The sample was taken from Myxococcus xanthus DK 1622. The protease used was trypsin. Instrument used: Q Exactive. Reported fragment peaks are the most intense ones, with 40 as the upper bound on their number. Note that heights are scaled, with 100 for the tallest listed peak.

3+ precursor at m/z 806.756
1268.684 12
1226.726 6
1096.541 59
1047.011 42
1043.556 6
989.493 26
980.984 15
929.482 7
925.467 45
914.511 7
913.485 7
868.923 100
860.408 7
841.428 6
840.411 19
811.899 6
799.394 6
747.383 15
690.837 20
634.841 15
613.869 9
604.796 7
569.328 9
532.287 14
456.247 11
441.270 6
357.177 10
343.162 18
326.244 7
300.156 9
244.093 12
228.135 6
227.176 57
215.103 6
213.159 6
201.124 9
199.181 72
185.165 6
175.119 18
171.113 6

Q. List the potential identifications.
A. IIVDQLGGELGMETRPGAGTTFR
P(correct): 99%
Other possibilities: none

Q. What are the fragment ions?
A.
mz,ion
175.119,y1
532.287,y10++
690.837,y13++
747.383,y14++
811.899,y15++
840.411,y16++
868.923,y17++
925.467,y18++
989.493,y19++
1047.011,y20++
1096.541,y21++
227.176,b2
326.244,b3
441.270,b4
569.328,b5
860.408,y17-NH3++
980.984,y19-NH3++
199.181,a2
171.113,int(LG)
185.165,int(IV-CO)
213.159,int(IV)
215.103,int(VD)
228.135,int(LGG)
244.093,int(DQ)
300.156,int(GEL)
343.162,int(VDQ)
357.177,int(DQL)
456.247,int(IVDQ)